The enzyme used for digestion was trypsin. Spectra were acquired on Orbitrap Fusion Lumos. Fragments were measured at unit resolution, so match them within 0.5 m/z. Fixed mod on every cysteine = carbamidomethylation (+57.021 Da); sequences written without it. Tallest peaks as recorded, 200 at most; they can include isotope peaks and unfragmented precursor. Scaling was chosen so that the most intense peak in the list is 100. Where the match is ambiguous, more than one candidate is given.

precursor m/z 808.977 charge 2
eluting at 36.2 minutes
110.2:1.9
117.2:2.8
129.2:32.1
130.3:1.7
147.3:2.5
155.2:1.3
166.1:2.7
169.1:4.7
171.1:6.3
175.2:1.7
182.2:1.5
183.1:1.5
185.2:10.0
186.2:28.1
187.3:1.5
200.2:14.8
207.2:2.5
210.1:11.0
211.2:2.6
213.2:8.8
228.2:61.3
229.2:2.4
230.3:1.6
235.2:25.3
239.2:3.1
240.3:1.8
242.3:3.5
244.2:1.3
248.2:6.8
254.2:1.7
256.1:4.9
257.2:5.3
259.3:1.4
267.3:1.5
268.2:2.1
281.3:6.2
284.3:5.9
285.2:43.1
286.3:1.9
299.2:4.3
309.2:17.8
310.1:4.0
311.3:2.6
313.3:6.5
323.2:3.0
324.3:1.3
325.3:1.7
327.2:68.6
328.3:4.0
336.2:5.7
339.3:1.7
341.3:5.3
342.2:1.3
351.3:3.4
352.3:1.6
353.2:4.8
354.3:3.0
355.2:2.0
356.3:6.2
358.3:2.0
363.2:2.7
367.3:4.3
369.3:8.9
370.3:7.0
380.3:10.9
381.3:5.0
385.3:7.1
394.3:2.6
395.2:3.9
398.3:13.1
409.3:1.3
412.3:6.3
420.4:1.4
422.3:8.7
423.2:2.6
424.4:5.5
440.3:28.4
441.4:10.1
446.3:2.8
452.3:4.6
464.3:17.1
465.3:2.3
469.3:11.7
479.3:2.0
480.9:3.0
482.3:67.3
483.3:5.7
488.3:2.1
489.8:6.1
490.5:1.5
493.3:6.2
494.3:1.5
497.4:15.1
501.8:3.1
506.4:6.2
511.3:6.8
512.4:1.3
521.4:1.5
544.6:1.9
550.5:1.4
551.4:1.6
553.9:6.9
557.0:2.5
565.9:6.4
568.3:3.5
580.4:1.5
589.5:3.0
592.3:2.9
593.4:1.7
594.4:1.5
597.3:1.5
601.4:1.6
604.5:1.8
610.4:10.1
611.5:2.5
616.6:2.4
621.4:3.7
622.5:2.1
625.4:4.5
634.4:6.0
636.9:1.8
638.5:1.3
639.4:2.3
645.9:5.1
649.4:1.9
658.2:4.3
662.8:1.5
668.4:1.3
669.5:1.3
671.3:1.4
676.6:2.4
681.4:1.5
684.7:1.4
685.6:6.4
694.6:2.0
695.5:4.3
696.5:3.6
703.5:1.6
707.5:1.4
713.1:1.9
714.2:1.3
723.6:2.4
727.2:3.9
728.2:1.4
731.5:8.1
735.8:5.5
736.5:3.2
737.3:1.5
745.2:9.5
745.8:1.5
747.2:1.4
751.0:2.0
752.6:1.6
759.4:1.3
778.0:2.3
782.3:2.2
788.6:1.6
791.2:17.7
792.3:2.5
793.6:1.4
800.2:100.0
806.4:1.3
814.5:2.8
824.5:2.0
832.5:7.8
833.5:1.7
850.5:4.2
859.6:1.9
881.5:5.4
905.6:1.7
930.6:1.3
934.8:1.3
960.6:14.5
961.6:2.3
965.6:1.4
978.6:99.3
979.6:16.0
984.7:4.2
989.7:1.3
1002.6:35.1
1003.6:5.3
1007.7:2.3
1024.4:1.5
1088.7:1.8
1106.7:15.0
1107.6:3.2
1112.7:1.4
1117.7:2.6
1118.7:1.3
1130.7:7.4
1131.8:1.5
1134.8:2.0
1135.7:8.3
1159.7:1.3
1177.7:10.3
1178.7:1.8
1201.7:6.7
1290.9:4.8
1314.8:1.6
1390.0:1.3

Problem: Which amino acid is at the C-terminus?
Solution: Lysine (K)

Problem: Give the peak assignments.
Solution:
129.2 y1-18
147.3 y1
200.2 a2
210.1 b2-18
228.2 b2
248.2 y2
299.2 a3
309.2 b3-18
327.2 b3
367.3 y3-18
385.3 y3
412.3 a4
422.3 b4-18
440.3 b4
441.4 b4 M+1
464.3 y4-18
482.3 y4
493.3 b5-18
511.3 b5
512.4 b5 M+1
610.4 y5
621.4 b6-18
639.4 b6
723.6 y6
736.5 b7
737.3 b7 M+1
800.2 prec-18^2+
881.5 y8
960.6 y9-18
978.6 y9
979.6 y9 M+1
1007.7 b10
1106.7 y10
1107.6 y10 M+1
1117.7 b11-18
1135.7 b11
1177.7 y11
1178.7 y11 M+1
1290.9 y12

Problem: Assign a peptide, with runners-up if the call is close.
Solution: [Acetyl]-GQVLAKPGTIKPHTK
Assignment confidence: 0.99

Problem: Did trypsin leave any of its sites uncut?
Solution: No site was missed.

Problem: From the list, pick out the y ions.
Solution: y1, y2, y3, y4, y5, y6, y8, y9, y10, y11 and y12.

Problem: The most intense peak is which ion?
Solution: That peak, m/z 800.2, is prec-18^2+: the whole peptide after loss of water.

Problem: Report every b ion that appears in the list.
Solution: b2, b3, b4, b5, b6, b7, b10 and b11.